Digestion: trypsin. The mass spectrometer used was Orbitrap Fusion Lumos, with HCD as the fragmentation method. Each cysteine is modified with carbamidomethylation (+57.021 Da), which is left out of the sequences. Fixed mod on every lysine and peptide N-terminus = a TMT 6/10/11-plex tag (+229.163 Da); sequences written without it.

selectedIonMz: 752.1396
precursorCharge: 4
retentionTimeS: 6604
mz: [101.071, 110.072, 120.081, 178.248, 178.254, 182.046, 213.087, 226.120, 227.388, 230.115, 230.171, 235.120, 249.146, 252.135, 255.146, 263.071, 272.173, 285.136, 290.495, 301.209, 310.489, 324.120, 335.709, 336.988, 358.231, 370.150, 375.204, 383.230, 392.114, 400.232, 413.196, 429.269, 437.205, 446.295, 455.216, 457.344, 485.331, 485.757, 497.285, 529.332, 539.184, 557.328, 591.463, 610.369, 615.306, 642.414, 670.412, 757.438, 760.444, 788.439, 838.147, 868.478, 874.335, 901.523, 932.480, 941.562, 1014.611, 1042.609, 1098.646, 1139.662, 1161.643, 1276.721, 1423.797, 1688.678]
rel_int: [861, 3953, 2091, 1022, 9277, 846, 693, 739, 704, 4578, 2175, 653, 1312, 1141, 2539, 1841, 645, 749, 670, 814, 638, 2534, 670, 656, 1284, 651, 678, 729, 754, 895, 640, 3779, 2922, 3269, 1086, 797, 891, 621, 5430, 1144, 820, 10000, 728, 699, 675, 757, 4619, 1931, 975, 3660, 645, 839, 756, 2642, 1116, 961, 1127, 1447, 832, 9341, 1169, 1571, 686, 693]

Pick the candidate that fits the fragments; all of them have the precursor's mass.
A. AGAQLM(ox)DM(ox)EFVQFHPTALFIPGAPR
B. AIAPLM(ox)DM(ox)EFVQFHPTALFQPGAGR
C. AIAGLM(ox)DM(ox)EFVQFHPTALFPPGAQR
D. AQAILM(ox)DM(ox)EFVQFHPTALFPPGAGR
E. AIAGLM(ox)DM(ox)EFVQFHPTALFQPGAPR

Option A: AGAQLM(ox)DM(ox)EFVQFHPTALFIPGAPR.

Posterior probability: 0.99
Fragment annotation: immonium Q 101.071 | immonium H 110.072 | immonium F 120.081 | internal-PGA 226.120 | tag ion 230.171 | internal-HP 235.120 | y_5²⁺ 249.146 | y_2-NH3 255.146 | internal-M(ox)D 263.071 | y_2 272.173 | internal-FH 285.136 | b_1 301.209 | b_2 358.231 | internal-FVQ 375.204 | internal-PTAL 383.230 | internal-DM(ox)E 392.114 | y_4 400.232 | internal-QFH 413.196 | b_3 429.269 | y_5 497.285 | a_4 529.332 | internal-DM(ox)EF 539.184 | b_4 557.328 | y_6 610.369 | a_5 642.414 | b_5 670.412 | y_7 757.438 | b_7-CH4SO 868.478 | b_7 932.480 | y_9 941.562 | y_10 1042.609 | y_11 1139.662 | y_12 1276.721 | y_13 1423.797